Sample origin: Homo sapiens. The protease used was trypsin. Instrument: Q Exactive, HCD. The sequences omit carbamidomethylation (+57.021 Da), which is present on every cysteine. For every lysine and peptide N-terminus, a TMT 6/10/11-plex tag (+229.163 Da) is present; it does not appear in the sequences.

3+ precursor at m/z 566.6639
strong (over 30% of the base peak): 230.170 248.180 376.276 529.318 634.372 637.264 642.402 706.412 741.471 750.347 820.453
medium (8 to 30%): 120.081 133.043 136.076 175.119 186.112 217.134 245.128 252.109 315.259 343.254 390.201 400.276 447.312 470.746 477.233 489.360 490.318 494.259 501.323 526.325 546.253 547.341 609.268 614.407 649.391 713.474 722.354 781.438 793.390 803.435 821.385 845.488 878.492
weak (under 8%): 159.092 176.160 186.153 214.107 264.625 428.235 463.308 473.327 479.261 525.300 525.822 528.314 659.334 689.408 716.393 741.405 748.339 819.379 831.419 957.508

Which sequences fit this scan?
LGELVHNGCIK
Confidence: secure, 99%

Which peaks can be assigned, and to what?
* 133.043 = immonium C(cam)
* 230.170 = tag ion
* 252.109 = internal HN
* 315.259 = a1
* 343.254 = b1
* 376.276 = y1
* 400.276 = b2
* 470.746 = y6-NH3(2+)
* 479.261 = y6(2+)
* 489.360 = y2
* 501.323 = a3
* 525.300 = b8(2+)
* 529.318 = b3
* 614.407 = a4
* 642.402 = b4
* 649.391 = y3
* 706.412 = y4
* 713.474 = a5
* 741.471 = b5
* 803.435 = y5-NH3
* 820.453 = y5
* 957.508 = y6

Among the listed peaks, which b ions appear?
b1, b2, b3, b4, b5 and b8.

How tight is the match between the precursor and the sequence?
Calculated m/z 566.6639 implies an error of -0.1 ppm.